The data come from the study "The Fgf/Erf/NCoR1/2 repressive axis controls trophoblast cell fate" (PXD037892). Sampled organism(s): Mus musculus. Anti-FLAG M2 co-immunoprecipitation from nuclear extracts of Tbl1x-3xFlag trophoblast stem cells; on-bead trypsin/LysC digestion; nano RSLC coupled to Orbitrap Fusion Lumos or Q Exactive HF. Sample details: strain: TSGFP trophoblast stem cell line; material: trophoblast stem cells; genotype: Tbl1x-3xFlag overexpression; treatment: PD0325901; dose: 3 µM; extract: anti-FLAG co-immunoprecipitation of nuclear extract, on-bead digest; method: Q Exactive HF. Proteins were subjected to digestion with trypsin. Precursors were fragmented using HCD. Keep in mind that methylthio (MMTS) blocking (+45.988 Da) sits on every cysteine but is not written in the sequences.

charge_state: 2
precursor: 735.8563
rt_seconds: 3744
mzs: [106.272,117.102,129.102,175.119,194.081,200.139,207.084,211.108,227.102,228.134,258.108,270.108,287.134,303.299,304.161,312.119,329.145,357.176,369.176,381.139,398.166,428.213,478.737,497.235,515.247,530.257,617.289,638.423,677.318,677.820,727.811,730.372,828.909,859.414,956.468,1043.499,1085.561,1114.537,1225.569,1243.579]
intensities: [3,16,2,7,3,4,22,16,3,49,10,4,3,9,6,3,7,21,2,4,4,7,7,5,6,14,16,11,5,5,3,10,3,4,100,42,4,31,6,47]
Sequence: VQEASPELSPEER, 99%
Species: Mus musculus
Precursor neutral mass: 1469.698 Da
Residues the ladder does not order: V1-Q2, P10-E11
Labelled peaks: 175.12 [y1+]; 200.14 [a2+]; 211.11 [b2-NH3+]; 227.10 [int(PE)]; 228.13 [b2+]; 258.11 [int(QE)]; 287.13 [y2-NH3+]; 304.16 [y2+]; 329.15 [int(QEA)]; 357.18 [b3+]; 428.21 [b4+]; 478.74 [y8++]; 497.24 [b5-H2O+]; 515.25 [b5+]; 530.26 [y4+]; 617.29 [y5+]; 677.32 [y12-H2O++]; 677.82 [y12-H2O++ iso1]; 730.37 [y6+]; 859.41 [y7+]; 956.47 [y8+]; 1043.50 [y9+]; 1114.54 [y10+]; 1225.57 [y11-H2O+]; 1243.58 [y11+]